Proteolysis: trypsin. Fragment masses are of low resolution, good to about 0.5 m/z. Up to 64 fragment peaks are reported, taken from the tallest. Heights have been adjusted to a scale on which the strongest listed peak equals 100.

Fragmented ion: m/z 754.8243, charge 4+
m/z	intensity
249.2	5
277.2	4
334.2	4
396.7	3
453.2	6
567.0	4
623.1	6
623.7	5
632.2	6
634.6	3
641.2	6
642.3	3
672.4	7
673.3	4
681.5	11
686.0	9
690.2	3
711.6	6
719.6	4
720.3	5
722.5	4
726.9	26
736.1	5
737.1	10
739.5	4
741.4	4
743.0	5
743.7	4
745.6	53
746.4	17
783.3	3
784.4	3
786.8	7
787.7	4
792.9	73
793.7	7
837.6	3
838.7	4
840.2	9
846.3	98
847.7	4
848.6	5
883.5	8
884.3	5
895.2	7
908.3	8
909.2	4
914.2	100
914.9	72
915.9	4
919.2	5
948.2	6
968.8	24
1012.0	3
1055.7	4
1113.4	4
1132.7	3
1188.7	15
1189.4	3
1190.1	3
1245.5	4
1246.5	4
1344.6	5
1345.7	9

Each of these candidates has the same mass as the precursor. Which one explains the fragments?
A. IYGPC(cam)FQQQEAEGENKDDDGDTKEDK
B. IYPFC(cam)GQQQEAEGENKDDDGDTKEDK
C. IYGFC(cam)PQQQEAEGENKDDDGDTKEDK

C

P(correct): 0.99
Ions assigned:
249.2	a2
277.2	b2
334.2	b3
641.2	b5
681.5	y12-H2O^2+
720.3	b6-H2O
745.6	b13-H2O^2+ or y13-H2O^2+
783.3	y14^2+
792.9	y21^3+
840.2	y22-H2O^3+
846.3	y22^3+
883.5	y16^2+
914.2	y24^3+
948.2	y17^2+
968.8	y25^3+
1012.0	y18^2+
1055.7	b18^2+
1188.7	y21^2+